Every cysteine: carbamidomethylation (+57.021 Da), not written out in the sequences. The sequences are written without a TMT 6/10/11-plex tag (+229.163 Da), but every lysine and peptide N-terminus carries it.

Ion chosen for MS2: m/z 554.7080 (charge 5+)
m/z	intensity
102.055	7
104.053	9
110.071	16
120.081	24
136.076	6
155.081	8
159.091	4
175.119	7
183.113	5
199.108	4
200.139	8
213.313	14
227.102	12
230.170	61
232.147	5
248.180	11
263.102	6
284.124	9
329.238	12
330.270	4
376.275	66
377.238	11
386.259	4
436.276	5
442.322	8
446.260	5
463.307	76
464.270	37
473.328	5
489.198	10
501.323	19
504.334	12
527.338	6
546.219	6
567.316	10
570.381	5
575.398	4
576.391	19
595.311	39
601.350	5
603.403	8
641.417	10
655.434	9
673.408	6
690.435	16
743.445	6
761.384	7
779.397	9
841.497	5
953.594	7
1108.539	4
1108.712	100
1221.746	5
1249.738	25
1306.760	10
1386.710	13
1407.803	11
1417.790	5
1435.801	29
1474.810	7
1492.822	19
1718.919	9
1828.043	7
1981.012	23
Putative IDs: {"FSMPSLKGEGPEFDVNLSK": "99%"}
Modified residues: only the fixed ones
Formula: C117[13C]12H204N25[15N]3O36S
Calculated monoisotopic mass: 2768.5027 Da
Share of listed intensity explained: 66%
Bond coverage: 14 of 18
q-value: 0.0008
Protein's organism: Homo sapiens
Measured neutral mass: 2768.504 Da
Fragment ions:
  102.055 imm E
  104.053 imm M
  120.081 imm F
  155.081 internal-GP
  199.108 internal-PE-CO
  227.102 internal-PE
  230.170 tag ion
  263.102 internal-FD
  284.124 internal-EGP
  376.275 y1
  377.238 b1
  436.276 a2
  446.260 b2-H2O
  463.307 y2
  464.270 b2
  489.198 internal-PEFD
  567.316 a3
  576.391 y3
  595.311 b3
  601.350 internal-KGEG
  655.434 internal-PSLK
  673.408 y4-NH3
  690.435 y4
  761.384 b5-H2O
  779.397 b5
  841.497 internal-PSLKGE
  1221.746 a7
  1249.738 b7
  1306.760 b8
  1407.803 a9
  1417.790 b9-H2O
  1435.801 b9
  1474.810 b10-H2O
  1492.822 b10
  1718.919 b12
  1981.012 b14

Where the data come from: Source organism: Homo sapiens. Conditions of this sample: material: esophageal biopsy; multiplexed: Barrett's esophagus, paired adjacent normal and non-Barrett's control biopsies. The protease used was trypsin. Data acquired on Q Exactive HF-X. Processing: isotope clusters collapsed and converted to charge 1; other peaks left as measured.